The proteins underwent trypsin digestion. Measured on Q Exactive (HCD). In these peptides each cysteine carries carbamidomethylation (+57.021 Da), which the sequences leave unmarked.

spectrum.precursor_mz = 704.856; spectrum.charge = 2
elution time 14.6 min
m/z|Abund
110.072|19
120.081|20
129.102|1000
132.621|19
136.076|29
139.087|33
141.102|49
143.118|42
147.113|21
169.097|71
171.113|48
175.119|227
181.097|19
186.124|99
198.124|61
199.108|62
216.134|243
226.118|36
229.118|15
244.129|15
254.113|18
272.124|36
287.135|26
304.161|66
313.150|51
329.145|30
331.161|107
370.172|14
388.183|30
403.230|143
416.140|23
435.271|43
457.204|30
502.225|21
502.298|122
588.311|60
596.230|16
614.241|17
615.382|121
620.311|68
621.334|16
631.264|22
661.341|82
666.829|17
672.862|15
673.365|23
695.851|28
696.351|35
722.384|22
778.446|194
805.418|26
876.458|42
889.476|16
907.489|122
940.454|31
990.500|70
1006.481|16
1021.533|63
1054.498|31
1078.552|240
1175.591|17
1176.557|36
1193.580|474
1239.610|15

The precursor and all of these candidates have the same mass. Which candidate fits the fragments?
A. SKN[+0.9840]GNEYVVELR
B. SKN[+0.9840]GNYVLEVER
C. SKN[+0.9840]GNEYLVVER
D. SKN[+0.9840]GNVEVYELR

SKN[+0.9840]GNEYLVVER, choice C.

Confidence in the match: 99%
Peak annotations:
ion	m/z
Y immonium	136.076
y1	175.119
b2-H2O	198.124
b2-NH3	199.108
b2	216.134
internal VE	229.118
internal KN[+0.9840]	244.129
y2-NH3	287.135
y2	304.161
b3-H2O	313.150
b3	331.161
b4-H2O	370.172
b4	388.183
y3	403.230
internal N[+0.9840]GNE	416.140
b5	502.225
y4	502.298
b6-NH3	614.241
y5	615.382
b6	631.264
y11 2+	661.341
parent-H2O 2+	695.851
parent-H2O 2+ isotope	696.351
y6	778.446
y7-H2O	889.476
y7	907.489
b9	1006.481
y8	1021.533
y9	1078.552
y10-NH3	1176.557
y10	1193.580